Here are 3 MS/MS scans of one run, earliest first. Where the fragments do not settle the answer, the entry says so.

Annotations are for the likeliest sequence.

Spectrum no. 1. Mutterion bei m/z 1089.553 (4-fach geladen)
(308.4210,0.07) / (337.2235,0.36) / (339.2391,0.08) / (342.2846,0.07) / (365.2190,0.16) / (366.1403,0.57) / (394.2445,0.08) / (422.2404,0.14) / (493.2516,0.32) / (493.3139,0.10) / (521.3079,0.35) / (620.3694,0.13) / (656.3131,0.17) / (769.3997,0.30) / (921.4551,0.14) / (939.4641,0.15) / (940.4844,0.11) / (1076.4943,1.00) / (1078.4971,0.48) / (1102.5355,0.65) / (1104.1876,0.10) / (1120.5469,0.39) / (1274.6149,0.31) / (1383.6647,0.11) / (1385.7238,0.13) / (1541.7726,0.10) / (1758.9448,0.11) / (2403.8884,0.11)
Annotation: {"y9": 1076.4943, "y12": 1383.6647, "b5": 493.2516, "b6": 656.3131, "b7": 769.3997, "b10": 1120.5469, "b12": 1274.6149, "b15": 1541.7726, "b9-H2O": 939.4641, "b10-H2O": 1102.5355, "int. PGPI": 365.2190, "int. PGPIG": 422.2404, "int. PGPIGV": 521.3079}
Best hit: IGGH(+57.02)AYLSTYPGPIGVVVSPQLFGLNNYGHIPNLC(+57.02)SLC(+57.02)GR
Est. probability: 0.20
Other possibilities: (+57.02)-IGGHAYLSTYPGPIGVVVSPQLFGLNNYGHIPNLC(+57.02)SLC(+57.02)GR, probability 0.15

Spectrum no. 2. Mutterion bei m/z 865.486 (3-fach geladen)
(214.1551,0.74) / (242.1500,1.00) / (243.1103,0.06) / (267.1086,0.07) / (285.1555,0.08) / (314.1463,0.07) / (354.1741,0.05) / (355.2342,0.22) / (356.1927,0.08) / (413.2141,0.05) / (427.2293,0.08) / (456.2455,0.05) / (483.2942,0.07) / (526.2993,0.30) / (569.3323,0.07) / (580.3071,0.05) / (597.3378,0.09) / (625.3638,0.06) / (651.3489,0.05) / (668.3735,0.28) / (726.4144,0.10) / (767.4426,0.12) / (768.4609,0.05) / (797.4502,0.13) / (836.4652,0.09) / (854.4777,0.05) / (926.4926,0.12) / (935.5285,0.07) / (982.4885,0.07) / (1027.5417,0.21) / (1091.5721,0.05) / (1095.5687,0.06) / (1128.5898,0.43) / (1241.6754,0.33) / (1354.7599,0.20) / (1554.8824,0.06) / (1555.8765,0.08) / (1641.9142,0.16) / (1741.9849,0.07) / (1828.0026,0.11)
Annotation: {"y4": 526.2993, "y5": 625.3638, "y6": 726.4144, "y7": 797.4502, "y8": 926.4926, "y9": 1027.5417, "y10": 1128.5898, "y11": 1241.6754, "y12": 1354.7599, "y14": 1554.8824, "y15": 1641.9142, "y17": 1828.0026, "b2": 242.1500, "b3": 355.2342, "b4": 483.2942, "b5": 597.3378, "b6": 668.3735, "b7": 767.4426, "b8": 854.4777, "b5-NH3": 580.3071, "b6-NH3": 651.3489, "b8-H2O": 836.4652, "b9-H2O": 935.5285, "a2": 214.1551, "int. QN": 243.1103, "int. HE": 267.1086, "int. NAV": 285.1555, "int. QNA": 314.1463, "int. LQN": 356.1927, "int. QNAV": 413.2141, "int. ALQN": 427.2293, "y14 13C": 1555.8765}
Best hit: (+57.02)-IALQNAVSVSSLLLTTEATVHEIK
Est. probability: 0.75

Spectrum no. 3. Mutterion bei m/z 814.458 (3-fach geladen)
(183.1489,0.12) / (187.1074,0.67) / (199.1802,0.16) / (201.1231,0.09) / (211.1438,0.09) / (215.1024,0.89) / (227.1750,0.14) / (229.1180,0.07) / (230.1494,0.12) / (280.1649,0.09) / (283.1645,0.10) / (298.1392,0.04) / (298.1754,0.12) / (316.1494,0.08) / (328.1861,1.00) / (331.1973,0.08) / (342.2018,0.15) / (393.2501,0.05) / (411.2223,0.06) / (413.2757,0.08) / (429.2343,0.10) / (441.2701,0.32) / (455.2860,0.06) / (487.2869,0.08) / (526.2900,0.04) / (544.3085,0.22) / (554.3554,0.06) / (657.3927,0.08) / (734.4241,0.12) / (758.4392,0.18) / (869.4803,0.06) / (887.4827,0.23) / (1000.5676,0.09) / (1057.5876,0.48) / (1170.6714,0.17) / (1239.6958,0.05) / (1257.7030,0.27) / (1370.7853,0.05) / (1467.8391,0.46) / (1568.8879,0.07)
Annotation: {"y13": 1257.7030, "y14": 1370.7853, "b2": 229.1180, "b10-H2O²⁺": 526.2900, "a2": 201.1231}
Best hit: IDRLN(+0.98)QIASGLGGVGQAAGFPLKR with an M+2 precursor
Est. probability: 0.40
Other possibilities: IDRLNQ(+0.98)IASGLGGVGQAAGFPLKR with an M+2 precursor, probability 0.15

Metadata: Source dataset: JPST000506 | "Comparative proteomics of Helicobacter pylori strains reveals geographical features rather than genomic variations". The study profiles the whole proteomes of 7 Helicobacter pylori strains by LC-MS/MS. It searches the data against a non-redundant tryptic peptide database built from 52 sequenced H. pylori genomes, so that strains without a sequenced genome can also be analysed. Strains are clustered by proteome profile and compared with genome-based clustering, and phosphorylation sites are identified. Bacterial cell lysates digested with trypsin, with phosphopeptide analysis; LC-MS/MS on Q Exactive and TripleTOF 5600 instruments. Conditions of this sample: organism: Helicobacter pylori. enzyme=trypsin.